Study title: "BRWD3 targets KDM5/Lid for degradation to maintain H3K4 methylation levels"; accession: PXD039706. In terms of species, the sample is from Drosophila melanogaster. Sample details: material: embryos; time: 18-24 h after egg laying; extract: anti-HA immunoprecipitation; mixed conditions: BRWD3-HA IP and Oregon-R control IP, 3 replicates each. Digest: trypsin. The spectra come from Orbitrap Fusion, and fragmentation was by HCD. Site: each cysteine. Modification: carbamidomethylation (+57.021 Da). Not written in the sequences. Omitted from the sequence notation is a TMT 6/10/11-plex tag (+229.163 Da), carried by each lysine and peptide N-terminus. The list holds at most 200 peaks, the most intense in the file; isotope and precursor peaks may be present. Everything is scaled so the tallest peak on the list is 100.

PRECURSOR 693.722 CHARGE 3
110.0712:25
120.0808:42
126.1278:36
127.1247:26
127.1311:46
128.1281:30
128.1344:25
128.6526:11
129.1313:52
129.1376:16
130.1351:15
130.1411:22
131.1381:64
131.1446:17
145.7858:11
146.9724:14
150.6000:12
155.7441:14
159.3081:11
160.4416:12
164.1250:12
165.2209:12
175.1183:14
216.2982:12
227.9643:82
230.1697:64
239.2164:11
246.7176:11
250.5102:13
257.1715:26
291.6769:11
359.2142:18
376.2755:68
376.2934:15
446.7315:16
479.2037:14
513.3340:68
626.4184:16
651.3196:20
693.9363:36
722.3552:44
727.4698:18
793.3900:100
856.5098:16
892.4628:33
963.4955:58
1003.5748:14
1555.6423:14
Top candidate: EYEAAVAIFETIHK (prob. 99%)
Molecular formula: C91[13C]8H153N19[15N]2O27
Calculated mass: 2078.1454 Da
Explained intensity: 73%
Cleavages seen: 12 of 13
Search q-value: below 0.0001
Neutral mass: 2078.144 Da
Peak assignments:
ion	m/z
b5	793.3900
y1	376.2755
y2	513.3340
reporter	131.1381
whole tag	230.1697
b7	963.4955
reporter	129.1313
reporter	127.1311
b4	722.3552
immonium F	120.0808
reporter	126.1278
b6	892.4628
reporter	128.1281
y2++	257.1715
reporter	127.1247
reporter	128.1344
immonium H	110.0712
reporter	130.1411
b3	651.3196
y4	727.4698
b1	359.2142
reporter	131.1446
reporter	129.1376
y5	856.5098
y3	626.4184
reporter	130.1351
y6	1003.5748